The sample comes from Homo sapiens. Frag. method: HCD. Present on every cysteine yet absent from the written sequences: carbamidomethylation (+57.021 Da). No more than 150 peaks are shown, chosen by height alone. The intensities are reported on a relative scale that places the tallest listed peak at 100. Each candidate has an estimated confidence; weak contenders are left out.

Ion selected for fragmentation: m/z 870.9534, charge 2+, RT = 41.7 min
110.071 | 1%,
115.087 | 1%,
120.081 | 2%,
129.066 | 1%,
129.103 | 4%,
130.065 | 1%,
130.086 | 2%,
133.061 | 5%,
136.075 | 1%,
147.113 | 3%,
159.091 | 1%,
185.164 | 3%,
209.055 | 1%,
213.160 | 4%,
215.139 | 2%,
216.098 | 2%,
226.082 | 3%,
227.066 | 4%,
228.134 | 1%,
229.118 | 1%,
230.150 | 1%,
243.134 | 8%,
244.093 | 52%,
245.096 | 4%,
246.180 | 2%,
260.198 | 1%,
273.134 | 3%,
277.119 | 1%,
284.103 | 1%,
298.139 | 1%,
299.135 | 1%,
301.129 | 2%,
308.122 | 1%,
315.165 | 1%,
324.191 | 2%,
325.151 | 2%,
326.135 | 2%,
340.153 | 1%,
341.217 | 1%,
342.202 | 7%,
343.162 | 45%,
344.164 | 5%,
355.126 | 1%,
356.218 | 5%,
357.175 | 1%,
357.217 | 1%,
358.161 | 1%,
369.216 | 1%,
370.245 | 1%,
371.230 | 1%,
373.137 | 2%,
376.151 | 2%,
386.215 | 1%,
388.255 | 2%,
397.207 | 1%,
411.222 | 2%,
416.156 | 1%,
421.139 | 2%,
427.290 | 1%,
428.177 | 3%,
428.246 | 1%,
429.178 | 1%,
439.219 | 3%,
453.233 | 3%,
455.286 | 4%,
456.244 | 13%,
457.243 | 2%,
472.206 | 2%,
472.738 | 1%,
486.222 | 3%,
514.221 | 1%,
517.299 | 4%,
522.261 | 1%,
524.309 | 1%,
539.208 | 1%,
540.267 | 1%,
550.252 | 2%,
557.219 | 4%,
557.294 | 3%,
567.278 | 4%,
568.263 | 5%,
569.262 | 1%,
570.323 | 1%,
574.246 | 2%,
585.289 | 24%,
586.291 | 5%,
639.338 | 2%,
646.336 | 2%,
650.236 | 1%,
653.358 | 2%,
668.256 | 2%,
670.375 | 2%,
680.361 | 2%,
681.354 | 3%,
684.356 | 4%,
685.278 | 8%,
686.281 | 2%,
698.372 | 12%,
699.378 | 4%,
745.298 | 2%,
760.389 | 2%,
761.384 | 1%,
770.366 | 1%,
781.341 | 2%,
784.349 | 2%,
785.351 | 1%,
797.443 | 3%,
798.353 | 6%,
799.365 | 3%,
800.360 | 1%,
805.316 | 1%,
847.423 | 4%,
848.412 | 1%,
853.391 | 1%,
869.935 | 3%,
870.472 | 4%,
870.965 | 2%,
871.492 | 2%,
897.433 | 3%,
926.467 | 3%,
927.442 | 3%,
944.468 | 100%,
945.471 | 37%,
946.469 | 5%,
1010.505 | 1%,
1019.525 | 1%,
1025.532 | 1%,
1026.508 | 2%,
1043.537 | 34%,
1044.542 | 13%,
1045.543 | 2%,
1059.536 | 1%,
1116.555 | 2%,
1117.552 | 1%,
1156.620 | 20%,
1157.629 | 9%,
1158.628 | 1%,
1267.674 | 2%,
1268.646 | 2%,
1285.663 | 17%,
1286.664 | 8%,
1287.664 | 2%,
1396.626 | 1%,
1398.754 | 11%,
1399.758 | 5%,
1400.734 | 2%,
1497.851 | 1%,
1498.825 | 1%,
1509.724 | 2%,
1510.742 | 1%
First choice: DQVLEIVPSNEEQIK (confident, 99%)
Mods: none
Formula: C75H125N19O28
Precursor error: -1.1 ppm
Share of listed intensity explained: 82%
Taxon: Homo sapiens
Stretches of unproven order: D1-Q2
Ion assignments: 147.113 y1 +K, 260.198 y2 +I, 388.255 y3 +Q, 517.299 y4 +E, 646.336 y5 +E, 760.389 y6 +N, 847.423 y7 +S, 944.468 y8 +P, 472.738 y8²⁺, 1043.537 y9 +V, 1156.620 y10 +I, 1285.663 y11 +E, 1398.754 y12 +L, 244.093 b2 +DQ, 343.162 b3 +V, 456.244 b4 +L, 585.289 b5 +E, 698.372 b6 +I, 797.443 b7 +V, 129.103 y1-H2O, 130.086 y1-NH3, 370.245 y3-H2O, 371.230 y3-NH3, 926.467 y8-H2O, 927.442 y8-NH3, 1025.532 y9-H2O, 1026.508 y9-NH3, 1268.646 y11-NH3, 226.082 b2-H2O, 227.066 b2-NH3, 325.151 b3-H2O, 326.135 b3-NH3, 439.219 b4-NH3, 567.278 b5-H2O, 568.263 b5-NH3, 680.361 b6-H2O, 216.098 a2, 315.165 a3, 557.294 a5, 670.375 a6, 185.164 int. VL-CO, 213.160 int. VL, 215.139 int. LE-CO, 228.134 int. QV, 243.134 int. LE, 299.135 int. PSN, 324.191 int. VLE-H2O, 341.217 int. QVL, 342.202 int. VLE, 355.126 int. NEE-H2O, 356.218 int. LEI, 373.137 int. NEE, 428.177 int. PSNE, 455.286 int. VLEI, 557.219 int. PSNEE, 685.278 int. PSNEEQ, 245.096 b2 isotope, 344.164 b3 isotope, 429.178 int. PSNE isotope, 569.262 b5-NH3 isotope, 586.291 b5 isotope, 686.281 int. PSNEEQ isotope, 699.378 b6 isotope, 945.471 y8 isotope, 946.469 y8 2nd isotope, 1044.542 y9 isotope, 1045.543 y9 2nd isotope, 1157.629 y10 isotope, 1158.628 y10 2nd isotope, 1286.664 y11 isotope, 1287.664 y11 2nd isotope, 1399.758 y12 isotope